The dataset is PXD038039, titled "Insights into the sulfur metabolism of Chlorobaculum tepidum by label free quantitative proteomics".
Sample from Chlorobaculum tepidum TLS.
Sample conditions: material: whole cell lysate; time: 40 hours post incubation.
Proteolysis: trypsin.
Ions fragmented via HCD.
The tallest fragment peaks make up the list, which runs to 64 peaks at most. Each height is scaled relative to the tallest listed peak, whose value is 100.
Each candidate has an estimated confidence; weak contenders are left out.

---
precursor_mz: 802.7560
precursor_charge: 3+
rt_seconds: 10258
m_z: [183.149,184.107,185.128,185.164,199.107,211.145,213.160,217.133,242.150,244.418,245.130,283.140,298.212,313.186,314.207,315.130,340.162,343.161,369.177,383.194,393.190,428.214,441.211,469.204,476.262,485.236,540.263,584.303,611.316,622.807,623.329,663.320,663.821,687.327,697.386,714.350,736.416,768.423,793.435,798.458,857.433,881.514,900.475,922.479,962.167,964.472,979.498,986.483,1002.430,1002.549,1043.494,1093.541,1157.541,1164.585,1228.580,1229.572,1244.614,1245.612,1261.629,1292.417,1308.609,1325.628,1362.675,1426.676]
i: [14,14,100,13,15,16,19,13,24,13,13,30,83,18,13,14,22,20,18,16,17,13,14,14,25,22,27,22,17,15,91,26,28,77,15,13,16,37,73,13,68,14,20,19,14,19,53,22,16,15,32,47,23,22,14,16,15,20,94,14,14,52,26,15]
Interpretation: AILVGDAAGLVTPANGEGIFFAM(+15.99)R (99%)
Mods: oxidation on M23 | Error: +2.0 ppm | Bonds covered: 14 of 23 | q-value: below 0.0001 | Source protein: Geranylgeranyl diphosphate reductase (bchP, Q8KAB0) | Residues: 261-284 | Protein's organism: Chlorobaculum tepidum | Neutral mass: 2405.246 Da
Fragment ions:
* 393.190 = y3
* 540.263 = y4
* 687.327 = y5
* 857.433 = y7
* 986.483 = y8
* 1043.494 = y9
* 1157.541 = y10
* 1228.580 = y11
* 1325.628 = y12
* 663.320 = y12++
* 1426.676 = y13
* 185.128 = b2
* 298.212 = b3
* 768.423 = b9
* 881.514 = b10
* 476.262 = y4-CH4SO
* 623.329 = y5-CH4SO
* 736.416 = y6-CH4SO
* 793.435 = y7-CH4SO
* 922.479 = y8-CH4SO
* 979.498 = y9-CH4SO
* 1093.541 = y10-CH4SO
* 1164.585 = y11-CH4SO
* 1261.629 = y12-CH4SO
* 1308.609 = y12-NH3
* 1362.675 = y13-CH4SO
* 242.150 = internal AGL
* 283.140 = internal PAN
* 313.186 = internal AAGL
* 314.207 = internal LVT
* 315.130 = internal GDAA
* 340.162 = internal PANG
* 343.161 = internal VGDA
* 469.204 = internal PANGE
* 663.821 = y12++ 13C